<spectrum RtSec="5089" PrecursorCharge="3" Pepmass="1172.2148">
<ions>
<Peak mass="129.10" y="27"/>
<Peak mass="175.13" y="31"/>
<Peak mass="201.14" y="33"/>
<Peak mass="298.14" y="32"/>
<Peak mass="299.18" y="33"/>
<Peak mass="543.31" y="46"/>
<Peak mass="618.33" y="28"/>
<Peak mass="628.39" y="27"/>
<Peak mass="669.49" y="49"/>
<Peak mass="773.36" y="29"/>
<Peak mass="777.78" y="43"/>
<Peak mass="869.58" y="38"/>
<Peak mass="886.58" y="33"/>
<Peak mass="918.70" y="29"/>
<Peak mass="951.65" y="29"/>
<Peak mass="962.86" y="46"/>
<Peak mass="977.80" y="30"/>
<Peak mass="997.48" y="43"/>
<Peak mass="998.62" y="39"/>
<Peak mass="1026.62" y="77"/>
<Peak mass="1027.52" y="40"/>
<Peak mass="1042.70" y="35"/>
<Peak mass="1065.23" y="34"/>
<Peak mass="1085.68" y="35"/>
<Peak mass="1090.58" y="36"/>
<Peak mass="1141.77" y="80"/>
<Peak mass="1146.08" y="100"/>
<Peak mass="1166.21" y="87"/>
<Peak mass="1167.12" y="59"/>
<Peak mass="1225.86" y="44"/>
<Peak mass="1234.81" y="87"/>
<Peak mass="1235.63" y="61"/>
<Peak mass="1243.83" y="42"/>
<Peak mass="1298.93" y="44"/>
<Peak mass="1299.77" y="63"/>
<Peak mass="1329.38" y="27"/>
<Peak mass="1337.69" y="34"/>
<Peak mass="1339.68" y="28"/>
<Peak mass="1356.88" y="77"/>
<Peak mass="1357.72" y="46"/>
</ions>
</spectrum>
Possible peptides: {"LSLGQSCLDEWDDGASVALSEAHSQFSHPSLAR at M+1": "moderate", "LSLGQ(+0.98)SCLDEWDDGASVALSEAHSQFSHPSLAR": "very low"}
From protein: Unconventional myosin-XVIIIa (Myo18a, A0A4Y5WWJ7) | Species: Mus musculus
Fragment matches (top candidate):
mz,ion
1166.21,precursor-H2O+++
1234.81,y23++
1141.77,y22++
1026.62,y20++
1356.88,y25++
669.49,y12++
543.31,y5
962.86,y18++
1298.93,y24++
869.58,y16++
1042.70,y9
1337.69,y12
201.14,b2
175.13,y1
918.70,y17++
1329.38,b12-H2O

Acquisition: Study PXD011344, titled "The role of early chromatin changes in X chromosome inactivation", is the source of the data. The sample under study is from Mus musculus. Experimental condition: strain: TX1072 female embryonic stem cell line or derived clone; material: embryonic stem cell nuclear extract; extract: anti-FLAG immunoprecipitation, on-bead digest. The peptides come from proteins digested with trypsin. Setup: Orbitrap Fusion, HCD. Fragments were measured at unit resolution, so match them within 0.5 m/z.